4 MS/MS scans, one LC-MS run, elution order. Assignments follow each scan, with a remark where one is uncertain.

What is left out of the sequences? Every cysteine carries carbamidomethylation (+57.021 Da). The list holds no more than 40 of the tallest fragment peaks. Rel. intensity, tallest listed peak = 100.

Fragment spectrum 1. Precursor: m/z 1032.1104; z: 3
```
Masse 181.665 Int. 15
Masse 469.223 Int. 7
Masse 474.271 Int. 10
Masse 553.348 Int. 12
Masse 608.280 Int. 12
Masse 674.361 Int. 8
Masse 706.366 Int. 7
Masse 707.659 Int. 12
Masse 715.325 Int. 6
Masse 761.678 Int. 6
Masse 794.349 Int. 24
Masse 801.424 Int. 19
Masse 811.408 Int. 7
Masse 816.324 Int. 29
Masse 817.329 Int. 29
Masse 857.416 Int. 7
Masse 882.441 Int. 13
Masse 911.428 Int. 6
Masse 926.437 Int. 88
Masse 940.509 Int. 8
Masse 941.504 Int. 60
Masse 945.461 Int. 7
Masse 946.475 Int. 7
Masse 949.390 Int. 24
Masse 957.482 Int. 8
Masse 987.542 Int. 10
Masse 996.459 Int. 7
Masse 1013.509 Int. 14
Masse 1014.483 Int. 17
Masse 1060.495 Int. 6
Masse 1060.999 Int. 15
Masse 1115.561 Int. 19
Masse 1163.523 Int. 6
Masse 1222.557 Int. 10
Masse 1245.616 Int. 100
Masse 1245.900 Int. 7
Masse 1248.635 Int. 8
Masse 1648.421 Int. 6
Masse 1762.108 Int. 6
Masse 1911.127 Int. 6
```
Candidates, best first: none found

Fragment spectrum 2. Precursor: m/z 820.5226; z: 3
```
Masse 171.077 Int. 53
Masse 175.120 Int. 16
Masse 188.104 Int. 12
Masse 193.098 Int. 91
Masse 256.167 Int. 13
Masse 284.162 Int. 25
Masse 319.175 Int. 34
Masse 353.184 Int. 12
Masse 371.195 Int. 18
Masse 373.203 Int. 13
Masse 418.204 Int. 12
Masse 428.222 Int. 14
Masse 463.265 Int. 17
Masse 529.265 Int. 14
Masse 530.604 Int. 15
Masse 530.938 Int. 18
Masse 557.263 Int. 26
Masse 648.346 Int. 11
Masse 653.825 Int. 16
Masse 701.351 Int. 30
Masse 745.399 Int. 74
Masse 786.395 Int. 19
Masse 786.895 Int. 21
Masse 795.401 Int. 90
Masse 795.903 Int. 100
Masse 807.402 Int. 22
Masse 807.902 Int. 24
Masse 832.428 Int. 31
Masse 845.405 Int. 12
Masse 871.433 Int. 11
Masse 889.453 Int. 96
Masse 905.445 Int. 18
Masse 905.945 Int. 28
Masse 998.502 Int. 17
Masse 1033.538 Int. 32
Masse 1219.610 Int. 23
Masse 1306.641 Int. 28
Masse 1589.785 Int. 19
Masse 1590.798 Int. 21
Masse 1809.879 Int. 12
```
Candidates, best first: no reliable match

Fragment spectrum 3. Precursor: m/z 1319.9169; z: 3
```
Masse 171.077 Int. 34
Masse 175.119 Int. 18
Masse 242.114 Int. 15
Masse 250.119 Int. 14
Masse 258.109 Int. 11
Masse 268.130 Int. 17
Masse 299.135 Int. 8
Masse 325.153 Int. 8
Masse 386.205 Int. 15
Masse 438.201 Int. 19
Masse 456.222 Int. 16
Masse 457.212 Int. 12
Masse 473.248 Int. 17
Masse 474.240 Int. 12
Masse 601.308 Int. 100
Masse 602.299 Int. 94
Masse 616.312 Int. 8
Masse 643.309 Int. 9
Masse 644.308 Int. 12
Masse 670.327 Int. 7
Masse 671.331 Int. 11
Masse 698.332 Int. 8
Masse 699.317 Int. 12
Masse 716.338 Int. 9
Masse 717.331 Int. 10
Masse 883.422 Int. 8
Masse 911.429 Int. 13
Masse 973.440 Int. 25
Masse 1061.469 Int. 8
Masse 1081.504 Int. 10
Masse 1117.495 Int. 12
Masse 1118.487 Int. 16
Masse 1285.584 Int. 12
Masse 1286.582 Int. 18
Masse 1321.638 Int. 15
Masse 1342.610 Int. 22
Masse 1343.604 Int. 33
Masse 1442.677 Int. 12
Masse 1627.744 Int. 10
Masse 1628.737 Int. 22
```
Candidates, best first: unassigned

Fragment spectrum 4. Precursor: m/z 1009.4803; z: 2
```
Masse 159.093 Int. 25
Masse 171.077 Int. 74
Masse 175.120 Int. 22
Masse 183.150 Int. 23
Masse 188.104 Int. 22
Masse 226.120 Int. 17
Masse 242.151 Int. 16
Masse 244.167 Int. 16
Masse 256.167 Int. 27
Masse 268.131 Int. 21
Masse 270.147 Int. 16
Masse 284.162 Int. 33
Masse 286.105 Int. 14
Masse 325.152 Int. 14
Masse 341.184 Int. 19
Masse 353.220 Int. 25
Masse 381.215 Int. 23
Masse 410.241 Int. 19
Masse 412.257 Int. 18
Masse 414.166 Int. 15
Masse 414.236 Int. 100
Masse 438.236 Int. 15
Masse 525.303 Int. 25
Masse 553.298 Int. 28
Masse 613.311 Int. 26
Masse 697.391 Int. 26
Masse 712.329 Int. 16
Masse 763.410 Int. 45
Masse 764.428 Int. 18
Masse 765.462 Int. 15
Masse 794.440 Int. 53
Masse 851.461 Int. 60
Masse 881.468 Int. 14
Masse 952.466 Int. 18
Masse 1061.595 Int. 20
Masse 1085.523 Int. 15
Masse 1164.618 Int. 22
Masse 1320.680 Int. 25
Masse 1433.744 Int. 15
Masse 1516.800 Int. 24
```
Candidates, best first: unknown

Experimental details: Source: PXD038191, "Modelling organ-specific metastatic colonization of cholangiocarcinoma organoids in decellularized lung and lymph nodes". Material from Homo sapiens was analysed. Experimental condition: material: decellularized lung tissue. The proteins had been digested by trypsin. MS instrument: Orbitrap Fusion Lumos | fragmentation: HCD.